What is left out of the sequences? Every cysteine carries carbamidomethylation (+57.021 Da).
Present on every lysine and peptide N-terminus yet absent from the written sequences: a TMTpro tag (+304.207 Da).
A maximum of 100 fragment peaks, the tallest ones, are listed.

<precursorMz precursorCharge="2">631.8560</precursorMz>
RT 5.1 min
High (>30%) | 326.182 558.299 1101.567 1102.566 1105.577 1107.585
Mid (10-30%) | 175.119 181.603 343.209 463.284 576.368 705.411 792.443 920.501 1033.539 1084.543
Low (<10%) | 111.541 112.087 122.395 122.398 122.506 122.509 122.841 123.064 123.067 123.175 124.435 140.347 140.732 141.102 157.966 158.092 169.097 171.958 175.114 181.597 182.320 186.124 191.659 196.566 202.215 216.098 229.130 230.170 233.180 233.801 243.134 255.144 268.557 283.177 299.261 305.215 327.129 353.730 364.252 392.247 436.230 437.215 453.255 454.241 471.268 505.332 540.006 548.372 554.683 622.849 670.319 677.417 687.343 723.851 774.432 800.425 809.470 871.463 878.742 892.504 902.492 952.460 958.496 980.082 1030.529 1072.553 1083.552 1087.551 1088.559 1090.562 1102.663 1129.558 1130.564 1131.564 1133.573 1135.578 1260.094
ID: SALESQPAR, 99%
Modified residues: only the fixed ones | Elemental formula: C47[13C]7H92N14[15N]2O18 | Precursor mass error: +1.9 ppm | Backbone bonds with an ion: 7 of 8 | Source protein: Protein PRRC2C (Prrc2c, Q3TLH4) | Location: 888-896 | Precursor neutral mass: 1261.697 Da | Stretches of unproven order: P7-A8
What each peak is:
y1 175.119
y3 343.209
y4 471.268
y5 558.299
y6 687.343
y7 800.425
y8 871.463
b1 392.247
b2 463.284
b3 576.368
b4 705.411
b5 792.443
b6 920.501
y1-NH3 158.092
y2-NH3 229.130
y3-NH3 326.182
y4-H2O 453.255
y4-NH3 454.241
y6-NH3 670.319
b5-H2O 774.432
b6-H2O 902.492
a1 364.252
a3 548.372
a4 677.417
a6 892.504
prec-H2O²⁺ 622.849
Imm-R-NH3 112.087
cleaved tag 305.215

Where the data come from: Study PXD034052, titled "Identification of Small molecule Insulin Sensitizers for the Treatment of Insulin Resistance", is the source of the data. Organism(s): Mus musculus. Sample conditions: multiplex: pooled TMTpro-16plex channels of mixed experimental conditions. The protease here was trypsin. Instrument used: Orbitrap Eclipse. Fragmentation used: HCD.